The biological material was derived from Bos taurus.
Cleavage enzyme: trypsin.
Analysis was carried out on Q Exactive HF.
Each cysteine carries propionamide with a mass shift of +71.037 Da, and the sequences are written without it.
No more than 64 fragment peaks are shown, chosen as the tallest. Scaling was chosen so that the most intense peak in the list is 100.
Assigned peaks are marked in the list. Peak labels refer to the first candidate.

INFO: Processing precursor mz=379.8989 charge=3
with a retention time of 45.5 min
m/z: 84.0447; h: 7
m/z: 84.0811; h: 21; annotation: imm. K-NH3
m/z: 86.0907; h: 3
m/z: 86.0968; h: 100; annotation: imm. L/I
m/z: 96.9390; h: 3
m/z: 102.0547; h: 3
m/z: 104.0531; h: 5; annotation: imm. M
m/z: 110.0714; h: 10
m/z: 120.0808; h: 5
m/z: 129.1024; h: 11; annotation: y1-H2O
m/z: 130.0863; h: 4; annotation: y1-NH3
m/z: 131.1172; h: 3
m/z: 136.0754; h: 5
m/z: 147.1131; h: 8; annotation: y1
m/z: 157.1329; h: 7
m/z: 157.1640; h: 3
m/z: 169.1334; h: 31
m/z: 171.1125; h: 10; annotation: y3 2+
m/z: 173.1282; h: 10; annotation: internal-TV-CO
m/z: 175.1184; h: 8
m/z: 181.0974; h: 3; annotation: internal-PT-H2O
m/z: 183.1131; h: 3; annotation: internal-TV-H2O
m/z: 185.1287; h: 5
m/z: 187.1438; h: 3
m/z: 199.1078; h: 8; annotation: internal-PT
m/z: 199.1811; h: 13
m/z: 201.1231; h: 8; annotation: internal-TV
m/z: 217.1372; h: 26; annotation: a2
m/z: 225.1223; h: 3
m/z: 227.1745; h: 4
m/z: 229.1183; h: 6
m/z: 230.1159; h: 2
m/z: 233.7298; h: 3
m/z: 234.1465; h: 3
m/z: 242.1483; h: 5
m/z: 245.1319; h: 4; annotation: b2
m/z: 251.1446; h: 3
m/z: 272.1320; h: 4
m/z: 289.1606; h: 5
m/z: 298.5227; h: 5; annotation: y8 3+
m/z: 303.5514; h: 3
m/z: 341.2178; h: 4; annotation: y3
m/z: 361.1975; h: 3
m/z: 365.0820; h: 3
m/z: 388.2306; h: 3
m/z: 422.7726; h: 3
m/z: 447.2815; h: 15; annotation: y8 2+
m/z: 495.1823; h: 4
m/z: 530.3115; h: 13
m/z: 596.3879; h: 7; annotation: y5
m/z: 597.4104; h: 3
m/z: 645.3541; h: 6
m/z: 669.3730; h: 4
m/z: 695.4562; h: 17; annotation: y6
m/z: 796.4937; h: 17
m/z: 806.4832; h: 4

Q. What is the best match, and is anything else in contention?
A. IMPTVVRPPK
Confidence: 99%